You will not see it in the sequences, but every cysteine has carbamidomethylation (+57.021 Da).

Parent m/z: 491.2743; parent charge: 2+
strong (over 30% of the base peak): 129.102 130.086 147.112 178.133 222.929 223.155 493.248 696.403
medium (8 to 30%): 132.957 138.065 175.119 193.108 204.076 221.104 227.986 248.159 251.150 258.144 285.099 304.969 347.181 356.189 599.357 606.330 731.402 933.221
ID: HINQLQTK
How sure: 99%
Alternatives: n/a
Modifications: none
Formula: C42H72N14O13
Matched intensity: 62%
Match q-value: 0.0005
Species: Mus musculus
Precursor neutral mass: 980.534 Da
Order taken from the database: H1-I2, N3-Q4
Fragment annotation: 223.155 a2+, 129.102 y1-H2O+, 130.086 y1-NH3+, 493.248 b4+, 147.112 y1+, 251.150 b2+, 248.159 y2+, 731.402 y6+, 356.189 internal-INQ, 347.181 b3-H2O+, 606.330 b5+, 599.357 y5-H2O+

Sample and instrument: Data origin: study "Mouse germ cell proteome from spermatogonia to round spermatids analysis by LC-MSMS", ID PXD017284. Species: Mus musculus. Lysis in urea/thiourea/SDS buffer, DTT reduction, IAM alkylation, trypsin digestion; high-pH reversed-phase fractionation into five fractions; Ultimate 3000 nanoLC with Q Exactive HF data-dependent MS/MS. Sample details: material: male germ cells; fraction: fraction 3. Peptides were generated by digestion with trypsin. Tandem mass spectra were obtained on Q Exactive HF by means of HCD fragmentation.